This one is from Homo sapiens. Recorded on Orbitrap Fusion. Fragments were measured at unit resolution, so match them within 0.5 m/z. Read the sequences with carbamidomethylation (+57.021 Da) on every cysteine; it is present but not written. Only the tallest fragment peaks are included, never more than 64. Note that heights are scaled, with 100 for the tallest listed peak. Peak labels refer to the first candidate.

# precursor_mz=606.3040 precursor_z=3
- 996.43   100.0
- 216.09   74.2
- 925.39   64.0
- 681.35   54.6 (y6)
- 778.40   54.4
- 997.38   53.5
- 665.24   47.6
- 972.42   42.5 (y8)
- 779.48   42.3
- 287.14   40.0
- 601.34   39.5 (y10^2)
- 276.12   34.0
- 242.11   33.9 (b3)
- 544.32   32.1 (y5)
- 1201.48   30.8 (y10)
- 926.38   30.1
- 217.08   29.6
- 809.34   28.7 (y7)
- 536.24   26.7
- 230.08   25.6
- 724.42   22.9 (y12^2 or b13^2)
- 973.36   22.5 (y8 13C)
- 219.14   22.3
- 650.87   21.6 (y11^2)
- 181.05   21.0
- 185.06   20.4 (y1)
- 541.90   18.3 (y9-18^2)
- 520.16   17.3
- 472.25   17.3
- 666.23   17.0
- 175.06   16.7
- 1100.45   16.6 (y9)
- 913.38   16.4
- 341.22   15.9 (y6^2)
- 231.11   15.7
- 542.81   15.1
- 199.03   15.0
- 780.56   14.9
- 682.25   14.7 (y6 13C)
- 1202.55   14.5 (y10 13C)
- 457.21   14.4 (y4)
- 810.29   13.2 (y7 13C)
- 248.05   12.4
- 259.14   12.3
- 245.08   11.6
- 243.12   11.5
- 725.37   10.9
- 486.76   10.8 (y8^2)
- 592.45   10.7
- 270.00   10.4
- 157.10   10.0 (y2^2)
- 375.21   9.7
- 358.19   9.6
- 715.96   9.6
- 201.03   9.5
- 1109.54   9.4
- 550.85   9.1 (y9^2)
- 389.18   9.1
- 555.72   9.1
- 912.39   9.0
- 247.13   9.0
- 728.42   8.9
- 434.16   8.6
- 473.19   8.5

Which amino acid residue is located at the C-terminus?
R, arginine.

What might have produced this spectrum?
GAIQFVTQYQHSSGQR[Label:13C(6)15N(4)]
Estimated probability: 99%
Alternatives: none in contention

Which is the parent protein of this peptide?
Protein transport protein Sec23A (SEC23A, Q15436), residues 477 to 492.

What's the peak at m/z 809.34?
The ion at m/z 809.34 is y7, corresponding to the last 7 residues (QHSSGQR), charge 1+.

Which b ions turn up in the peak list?
b3.

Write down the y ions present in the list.
y1, y2, y4, y5, y6, y7, y8, y9, y10 and y11.